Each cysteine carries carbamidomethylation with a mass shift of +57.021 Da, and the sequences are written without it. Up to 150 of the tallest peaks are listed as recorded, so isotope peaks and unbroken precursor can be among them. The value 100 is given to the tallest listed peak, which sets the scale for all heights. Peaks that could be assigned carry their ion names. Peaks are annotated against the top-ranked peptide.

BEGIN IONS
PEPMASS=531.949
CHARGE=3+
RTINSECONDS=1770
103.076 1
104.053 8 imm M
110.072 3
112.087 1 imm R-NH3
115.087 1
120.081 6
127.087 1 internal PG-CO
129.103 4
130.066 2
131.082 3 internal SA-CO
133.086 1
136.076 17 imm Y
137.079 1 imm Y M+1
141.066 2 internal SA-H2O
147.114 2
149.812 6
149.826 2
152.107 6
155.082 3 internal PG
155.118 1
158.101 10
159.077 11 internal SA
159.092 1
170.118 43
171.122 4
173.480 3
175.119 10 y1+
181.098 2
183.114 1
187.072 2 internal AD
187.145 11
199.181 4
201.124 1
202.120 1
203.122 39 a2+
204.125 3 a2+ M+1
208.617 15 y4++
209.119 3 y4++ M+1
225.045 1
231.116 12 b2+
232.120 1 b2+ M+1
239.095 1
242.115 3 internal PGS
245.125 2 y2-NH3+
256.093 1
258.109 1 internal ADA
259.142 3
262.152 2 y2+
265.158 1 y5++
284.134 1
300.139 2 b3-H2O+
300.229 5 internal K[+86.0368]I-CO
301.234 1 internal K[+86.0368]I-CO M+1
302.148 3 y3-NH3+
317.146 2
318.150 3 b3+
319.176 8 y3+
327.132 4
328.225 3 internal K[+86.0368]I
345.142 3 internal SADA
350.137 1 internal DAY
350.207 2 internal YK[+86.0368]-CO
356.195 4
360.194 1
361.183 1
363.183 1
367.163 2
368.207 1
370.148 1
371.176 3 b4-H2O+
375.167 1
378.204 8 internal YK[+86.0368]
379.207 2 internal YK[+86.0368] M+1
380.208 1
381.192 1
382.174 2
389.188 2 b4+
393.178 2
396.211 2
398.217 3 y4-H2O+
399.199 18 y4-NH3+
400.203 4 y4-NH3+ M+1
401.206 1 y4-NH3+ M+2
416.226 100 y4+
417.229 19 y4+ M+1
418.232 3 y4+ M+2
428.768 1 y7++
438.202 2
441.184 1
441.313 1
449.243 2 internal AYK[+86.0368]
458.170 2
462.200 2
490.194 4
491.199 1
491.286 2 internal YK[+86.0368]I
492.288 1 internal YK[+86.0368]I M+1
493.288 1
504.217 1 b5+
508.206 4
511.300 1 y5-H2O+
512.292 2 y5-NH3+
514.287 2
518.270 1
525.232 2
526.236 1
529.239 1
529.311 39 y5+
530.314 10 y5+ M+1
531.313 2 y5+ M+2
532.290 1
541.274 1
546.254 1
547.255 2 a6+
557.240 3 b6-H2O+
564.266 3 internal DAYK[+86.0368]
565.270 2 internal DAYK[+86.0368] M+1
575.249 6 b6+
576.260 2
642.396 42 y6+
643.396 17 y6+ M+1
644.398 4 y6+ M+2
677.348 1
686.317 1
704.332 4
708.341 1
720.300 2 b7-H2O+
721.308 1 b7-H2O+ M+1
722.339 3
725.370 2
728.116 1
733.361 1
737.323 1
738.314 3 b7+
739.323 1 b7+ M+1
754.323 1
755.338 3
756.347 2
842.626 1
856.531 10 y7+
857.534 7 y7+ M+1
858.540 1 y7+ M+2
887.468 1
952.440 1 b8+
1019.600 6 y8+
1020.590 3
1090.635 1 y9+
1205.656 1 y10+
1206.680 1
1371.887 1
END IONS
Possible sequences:
#1 MVSADAYK[+86.0368]IIPGSR	strong, 90%
Calculated monoisotopic mass: 1592.8232 Da
Source protein: 2',3'-cyclic-nucleotide 3'-phosphodiesterase (Cnp, P16330)
Location: 80-93
Taxon: Mus musculus
Precursor neutral mass: 1592.825 Da
Order taken from the database: M1-V2

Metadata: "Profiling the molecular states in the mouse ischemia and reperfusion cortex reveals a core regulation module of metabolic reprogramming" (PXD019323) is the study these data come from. The biological material was derived from Mus musculus. The study examines how lactate accumulating during the ischemia stage of ischemic stroke affects brain injury through protein lysine lactylation. Label-free proteome and lactylproteome profiling compared mouse ischemic cortex from sham mice, mice after 6 h ischemia, and mice after 1.5 h ischemia plus 24 h reperfusion, with three replicates per group. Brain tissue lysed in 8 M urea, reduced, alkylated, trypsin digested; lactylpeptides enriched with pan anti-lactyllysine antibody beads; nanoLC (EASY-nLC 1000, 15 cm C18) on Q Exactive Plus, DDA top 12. Enzyme used for proteolysis: trypsin. Setup: Q Exactive Plus, HCD.